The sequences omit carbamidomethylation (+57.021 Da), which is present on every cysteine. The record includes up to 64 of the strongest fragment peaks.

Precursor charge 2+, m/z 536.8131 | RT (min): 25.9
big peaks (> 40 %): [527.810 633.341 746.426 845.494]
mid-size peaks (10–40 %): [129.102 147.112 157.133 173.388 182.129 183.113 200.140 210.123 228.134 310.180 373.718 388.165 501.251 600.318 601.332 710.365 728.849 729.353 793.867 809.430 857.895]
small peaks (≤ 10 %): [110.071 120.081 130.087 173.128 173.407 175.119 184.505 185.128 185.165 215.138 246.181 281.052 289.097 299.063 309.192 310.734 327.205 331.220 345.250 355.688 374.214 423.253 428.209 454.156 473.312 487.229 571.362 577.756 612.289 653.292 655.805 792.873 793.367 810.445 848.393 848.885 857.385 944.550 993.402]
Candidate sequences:
1) QVVICQVVK 0.99
Modified residues: only the fixed ones; Molecular formula: C47H85N13O13S; Bonds covered: 8 of 8; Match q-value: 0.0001; Protein match: Ribonuclease G (rng, A0A0D8FY37); Taxon: Ferrimicrobium acidiphilum; Neutral mass: 1071.612 Da
Fragment matches: 147.112 -> y1 | 246.181 -> y2 | 345.250 -> y3 | 473.312 -> y4 | 633.341 -> y5 | 746.426 -> y6 | 373.718 -> y6++ | 845.494 -> y7 | 423.253 -> y7++ | 944.550 -> y8 | 228.134 -> b2 | 327.205 -> b3 | 600.318 -> b5 | 129.102 -> y1-H2O | 130.087 -> y1-NH3 | 210.123 -> b2-H2O | 309.192 -> b3-H2O | 310.180 -> b3-NH3 | 710.365 -> b6-H2O | 809.430 -> b7-H2O | 200.140 -> a2 | 527.810 -> parent-H2O++ | 289.097 -> internal CQ | 388.165 -> internal CQV | 501.251 -> internal VICQ

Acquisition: organism=Ferrimicrobium acidiphilum DSM 19497. Sample conditions: run type: fraction series; strain: DSM 19497; material: cells; fraction: basic reverse phase fraction 08. The protease used was trypsin. The measurements used Orbitrap Fusion as the mass spectrometer and HCD for fragmentation.